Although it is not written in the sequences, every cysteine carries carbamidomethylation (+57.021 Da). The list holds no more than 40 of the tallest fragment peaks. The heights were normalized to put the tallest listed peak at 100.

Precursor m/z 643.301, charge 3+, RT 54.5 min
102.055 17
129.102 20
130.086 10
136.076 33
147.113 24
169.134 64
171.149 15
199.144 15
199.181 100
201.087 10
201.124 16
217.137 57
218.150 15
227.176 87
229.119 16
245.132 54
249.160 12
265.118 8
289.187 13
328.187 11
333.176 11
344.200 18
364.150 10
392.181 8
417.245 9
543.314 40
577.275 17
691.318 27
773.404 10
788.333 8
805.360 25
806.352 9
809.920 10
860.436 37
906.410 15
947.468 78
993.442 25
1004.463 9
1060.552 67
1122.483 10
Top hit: LMVVEYAESTNNCQAAK
How sure: very high
Alternatives: none in contention
Formula: C80H130N22O29S2 | Matched intensity: 43% | Cleavages seen: 12 of 16 | From protein: Pogo transposable element with KRAB domain (POGK, Q9P215) | Protein positions: 206-222 | Measured neutral mass: 1926.881 Da
Annotation: 102.055: imm E; 129.102: y1-H2O; 130.086: y1-NH3; 136.076: imm Y; 147.113: y1; 201.124: y2-NH3; 217.137: a2; 218.150: y2; 245.132: b2; 289.187: y3; 328.187: int. VVE; 344.200: b3; 364.150: int. EYA; 392.181: int. VEY; 417.245: y4; 577.275: y5; 691.318: y6; 788.333: y7-NH3; 805.360: y7; 906.410: y8; 993.442: y9; 1122.483: y10

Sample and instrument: The sample is from Homo sapiens. The sample: material: bladder tissue; method: LC-MS/MS, Q Exactive HF. Digestion protease: trypsin. Peptide fragmentation: HCD.